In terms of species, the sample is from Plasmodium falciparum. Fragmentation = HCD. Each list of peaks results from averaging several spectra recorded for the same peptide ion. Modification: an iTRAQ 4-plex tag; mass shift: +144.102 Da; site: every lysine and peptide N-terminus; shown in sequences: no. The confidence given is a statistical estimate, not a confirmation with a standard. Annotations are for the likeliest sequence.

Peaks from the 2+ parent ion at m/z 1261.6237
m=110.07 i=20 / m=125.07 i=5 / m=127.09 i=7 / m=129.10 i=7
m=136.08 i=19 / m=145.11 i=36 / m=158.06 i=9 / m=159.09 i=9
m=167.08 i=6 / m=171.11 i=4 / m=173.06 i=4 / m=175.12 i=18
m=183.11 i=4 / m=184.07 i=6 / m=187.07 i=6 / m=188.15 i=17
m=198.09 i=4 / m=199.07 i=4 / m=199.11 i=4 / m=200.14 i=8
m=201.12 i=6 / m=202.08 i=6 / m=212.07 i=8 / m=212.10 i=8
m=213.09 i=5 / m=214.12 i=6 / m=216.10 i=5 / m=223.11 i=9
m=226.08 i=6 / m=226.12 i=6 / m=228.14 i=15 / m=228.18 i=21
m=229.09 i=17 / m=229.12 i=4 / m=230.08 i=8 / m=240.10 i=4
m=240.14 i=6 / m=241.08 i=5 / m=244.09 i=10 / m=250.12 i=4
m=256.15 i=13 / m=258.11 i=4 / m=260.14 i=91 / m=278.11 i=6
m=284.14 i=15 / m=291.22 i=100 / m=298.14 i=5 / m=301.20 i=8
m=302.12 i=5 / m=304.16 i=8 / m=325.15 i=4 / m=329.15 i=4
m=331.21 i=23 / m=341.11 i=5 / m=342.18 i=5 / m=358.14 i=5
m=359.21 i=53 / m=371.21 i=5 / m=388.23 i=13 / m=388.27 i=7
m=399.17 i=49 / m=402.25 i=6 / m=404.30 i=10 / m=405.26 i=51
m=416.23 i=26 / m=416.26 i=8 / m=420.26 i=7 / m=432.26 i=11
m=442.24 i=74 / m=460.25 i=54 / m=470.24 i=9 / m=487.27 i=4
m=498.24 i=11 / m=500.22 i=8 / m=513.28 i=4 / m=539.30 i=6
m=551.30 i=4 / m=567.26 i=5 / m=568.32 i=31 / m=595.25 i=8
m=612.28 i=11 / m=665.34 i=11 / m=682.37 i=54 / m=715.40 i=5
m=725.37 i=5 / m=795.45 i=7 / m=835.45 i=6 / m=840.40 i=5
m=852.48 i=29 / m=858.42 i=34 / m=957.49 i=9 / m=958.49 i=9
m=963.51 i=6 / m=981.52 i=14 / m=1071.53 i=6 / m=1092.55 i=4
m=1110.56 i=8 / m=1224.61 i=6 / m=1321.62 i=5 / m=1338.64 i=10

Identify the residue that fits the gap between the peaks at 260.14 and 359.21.
The interval measures 99.07 and matches valine (V), residue mass 99.07.

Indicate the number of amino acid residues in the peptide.
19 amino acid residues.

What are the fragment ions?
y1	291.22
y2	405.26
y3	568.32
y4	682.37
y5	795.45
y6	852.48
y7	981.52
y8	1110.56
y9	1224.61
y10	1338.64
b1	260.14
b2	359.21
b3	460.25
b6	858.42
b7	957.49
b8	1071.53
y2-NH3	388.23
y3-NH3	551.30
y4-NH3	665.34
y6-NH3	835.45
y7-H2O	963.51
y8-H2O	1092.55
y10-NH3	1321.62
b3-H2O	442.24
b4-H2O	539.30
b6-H2O	840.40
a2	331.21
a3	432.26
internal GI	171.11
internal VT-H2O	183.11
internal EG	187.07
internal TP	199.11
internal NI-CO	200.14
internal VT	201.12
internal VN	214.12
internal NE-CO	216.10
internal NE-H2O	226.08
internal NI	228.14
internal NN	229.09
internal NE	244.09
internal NY-CO	250.12
internal PW-CO	256.15
internal NY	278.11
internal PW	284.14
internal WD	302.12
internal DVN	329.15
internal NIN	342.18
internal NNE	358.14
internal PWD	399.17
internal PWDV	498.24
internal TPWD	500.22
internal PWDVN	612.28
internal PWDVNI	725.37
imm(Y)	136.08
imm(W)	159.09
intact tag	145.11
b7 isotope	958.49

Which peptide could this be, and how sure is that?
DVTPWDVNINNEEGINYNK [high, 99%]

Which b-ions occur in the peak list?
b1, b2, b3, b6, b7 and b8.

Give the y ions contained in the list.
y1, y2, y3, y4, y5, y6, y7, y8, y9 and y10.

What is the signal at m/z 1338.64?
m/z: 1338.64 | Ion: y10 | Description: the last 10 residues (NNEEGINYNK), charge 1+